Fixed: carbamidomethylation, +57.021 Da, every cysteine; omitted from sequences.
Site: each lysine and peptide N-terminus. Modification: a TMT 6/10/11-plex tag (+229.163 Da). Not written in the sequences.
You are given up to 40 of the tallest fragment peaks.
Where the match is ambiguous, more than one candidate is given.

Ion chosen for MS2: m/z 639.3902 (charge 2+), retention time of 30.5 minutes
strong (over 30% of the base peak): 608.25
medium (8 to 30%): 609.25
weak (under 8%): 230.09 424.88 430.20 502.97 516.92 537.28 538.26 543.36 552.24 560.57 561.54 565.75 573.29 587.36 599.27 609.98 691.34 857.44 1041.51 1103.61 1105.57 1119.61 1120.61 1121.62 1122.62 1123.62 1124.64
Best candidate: KFGGPSAR - good
PTMs: only the fixed ones; Molecular formula: C52[13C]8H98N14[15N]2O14; Calculated monoisotopic mass: 1276.7658 Da; Matched intensity: 5%; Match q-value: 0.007; Protein: 30S ribosomal protein S9, chloroplastic (PCAL00307_LOCUS3492, A0A7S3ZMH9); Position in protein: 128-135; Species: Pelagomonas calceolata; Observed mass: 1276.766 Da; Order taken from the database: F2-S6
Fragment annotation: b6++ = 516.92, b7++ = 552.24, b1 = 587.36, b7 = 1103.61

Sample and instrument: Sample from Pelagomonas calceolata. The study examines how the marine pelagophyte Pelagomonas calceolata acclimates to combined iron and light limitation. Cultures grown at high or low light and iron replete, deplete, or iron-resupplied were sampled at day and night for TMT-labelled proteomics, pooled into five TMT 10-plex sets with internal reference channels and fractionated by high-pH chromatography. The sample: strain: CCMP1756; material: cells; medium: Aquil synthetic seawater; mixed conditions: iron replete, deplete and resupply at high and low light, day and night, plus pooled reference; fraction: 9. Digest: trypsin. MS2 spectra: CID, acquired on LTQ Orbitrap Velos. MS2 resolution: low (0.5 m/z tolerance).